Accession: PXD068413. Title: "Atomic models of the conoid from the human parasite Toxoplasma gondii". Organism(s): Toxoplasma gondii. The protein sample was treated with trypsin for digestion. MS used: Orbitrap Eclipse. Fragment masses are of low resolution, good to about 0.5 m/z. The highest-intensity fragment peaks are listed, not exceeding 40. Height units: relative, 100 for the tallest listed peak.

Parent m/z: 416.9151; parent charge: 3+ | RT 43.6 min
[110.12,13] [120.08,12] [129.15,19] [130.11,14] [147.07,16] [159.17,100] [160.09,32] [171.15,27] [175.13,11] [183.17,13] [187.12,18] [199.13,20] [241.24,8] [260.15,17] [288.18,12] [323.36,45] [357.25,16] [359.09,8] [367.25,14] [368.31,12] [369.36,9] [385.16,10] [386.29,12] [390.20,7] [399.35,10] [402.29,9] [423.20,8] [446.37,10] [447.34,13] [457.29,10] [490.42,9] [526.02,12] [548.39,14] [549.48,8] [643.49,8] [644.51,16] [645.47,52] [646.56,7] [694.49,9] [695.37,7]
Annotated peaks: 171.15 (a2); 199.13 (b2); 260.15 (y2); 357.25 (y3); 147.07 (y1); 110.12 (immonium H); 526.02 (y10(2+)); 490.42 (y9(2+))
Putative IDs:
1) VVASLHDGLPIK, 99%
Monoisotopic mass: 1247.7238 Da
Precursor mass error: -0.2 ppm
Backbone bonds with an ion: 5 of 11
Source protein: Elongation factor P, putative (TGME49_309010, S8GD46)
Protein positions: 216-227
Taxon: Toxoplasma gondii
Observed mass: 1247.723 Da
Order not shown by the fragments: S4-L9